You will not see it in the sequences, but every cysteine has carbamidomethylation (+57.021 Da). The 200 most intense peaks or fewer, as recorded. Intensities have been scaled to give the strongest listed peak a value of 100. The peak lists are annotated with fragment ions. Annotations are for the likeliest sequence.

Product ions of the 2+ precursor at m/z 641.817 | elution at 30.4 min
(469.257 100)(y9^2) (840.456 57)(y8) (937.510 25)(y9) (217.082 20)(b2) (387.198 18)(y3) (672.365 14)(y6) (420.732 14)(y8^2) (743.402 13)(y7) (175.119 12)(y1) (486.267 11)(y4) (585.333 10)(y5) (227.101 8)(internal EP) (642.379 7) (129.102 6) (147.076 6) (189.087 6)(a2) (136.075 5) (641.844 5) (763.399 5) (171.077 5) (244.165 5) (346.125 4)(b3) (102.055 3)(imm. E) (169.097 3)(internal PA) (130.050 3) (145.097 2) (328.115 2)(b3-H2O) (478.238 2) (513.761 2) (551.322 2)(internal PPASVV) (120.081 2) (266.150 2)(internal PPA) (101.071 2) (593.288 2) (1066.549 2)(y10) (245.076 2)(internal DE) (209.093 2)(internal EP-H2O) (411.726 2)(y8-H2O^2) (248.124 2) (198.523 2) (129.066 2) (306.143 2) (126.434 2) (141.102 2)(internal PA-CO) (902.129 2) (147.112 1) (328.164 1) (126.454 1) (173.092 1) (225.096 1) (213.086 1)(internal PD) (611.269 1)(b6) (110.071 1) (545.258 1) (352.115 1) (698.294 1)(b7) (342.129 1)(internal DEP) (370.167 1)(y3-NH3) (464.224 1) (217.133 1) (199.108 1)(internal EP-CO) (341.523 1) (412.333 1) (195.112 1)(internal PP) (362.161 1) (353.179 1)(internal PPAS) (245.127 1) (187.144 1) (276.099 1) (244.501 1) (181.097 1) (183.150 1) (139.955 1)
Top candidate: TDEPPASVVPDR
Confidence: 99%
Mods: none
Chemical formula: C54H87N15O21
Cleavages seen: 9 of 11

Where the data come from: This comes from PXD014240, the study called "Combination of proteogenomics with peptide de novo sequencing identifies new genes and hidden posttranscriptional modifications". Sampled organism(s): Sordaria macrospora. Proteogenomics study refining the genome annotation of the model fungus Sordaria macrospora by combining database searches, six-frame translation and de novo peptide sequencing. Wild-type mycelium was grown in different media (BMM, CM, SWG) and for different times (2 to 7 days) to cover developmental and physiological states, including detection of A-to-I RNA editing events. Recorded for this sample: strain: R19027 (wild type); genotype: wild type; genome: PRJNA391581; material: mycelium; time: 7 days; medium: BMM liquid medium; method: trypsin digestion, pH 8. Protein digestion was performed with trypsin.